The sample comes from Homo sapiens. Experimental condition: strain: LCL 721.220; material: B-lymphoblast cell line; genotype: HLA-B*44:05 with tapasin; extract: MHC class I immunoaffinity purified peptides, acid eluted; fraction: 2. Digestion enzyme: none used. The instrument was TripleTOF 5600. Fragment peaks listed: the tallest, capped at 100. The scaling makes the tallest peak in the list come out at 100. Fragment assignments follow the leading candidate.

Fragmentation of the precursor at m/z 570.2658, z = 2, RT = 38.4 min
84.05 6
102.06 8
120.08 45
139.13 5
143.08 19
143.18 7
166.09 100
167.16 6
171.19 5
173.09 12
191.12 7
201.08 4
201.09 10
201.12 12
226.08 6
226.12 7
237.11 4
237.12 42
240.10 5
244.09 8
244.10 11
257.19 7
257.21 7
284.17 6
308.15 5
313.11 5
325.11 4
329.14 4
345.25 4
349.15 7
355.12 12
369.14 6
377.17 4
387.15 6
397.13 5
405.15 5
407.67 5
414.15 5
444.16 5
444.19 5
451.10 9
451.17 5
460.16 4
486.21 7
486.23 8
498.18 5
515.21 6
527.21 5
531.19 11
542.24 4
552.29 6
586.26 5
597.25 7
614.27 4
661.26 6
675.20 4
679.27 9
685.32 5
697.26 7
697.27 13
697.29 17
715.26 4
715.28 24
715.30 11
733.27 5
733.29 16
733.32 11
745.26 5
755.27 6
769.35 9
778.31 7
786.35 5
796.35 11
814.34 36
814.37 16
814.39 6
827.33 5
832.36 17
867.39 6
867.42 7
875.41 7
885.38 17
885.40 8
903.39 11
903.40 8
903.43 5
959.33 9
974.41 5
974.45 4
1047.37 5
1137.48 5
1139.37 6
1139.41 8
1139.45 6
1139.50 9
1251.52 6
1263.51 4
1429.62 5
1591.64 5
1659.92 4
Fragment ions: 120.08 is F immonium; 166.09 is y1; 173.09 is a2; 201.08 is b2; 237.12 is y2; 308.15 is y3; 329.14 is b3; 405.15 is int(DSTT); 444.16 is b4; 531.19 is b5; 715.28 is b7-H2O; 733.29 is b7; 814.37 is b8-H2O; 832.36 is b8; 885.40 is b9-H2O; 903.40 is b9; 974.45 is b10
Top hit: AEQDSTTVAAF
Match probability: 99%
Modifications: none | Elemental formula: C48H74N12O20 | Calculated monoisotopic mass: 1138.5142 Da | Precursor mass error: +2.5 ppm | Intensity explained: 35% | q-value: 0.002 | Organism: Homo sapiens | Observed mass: 1138.517 Da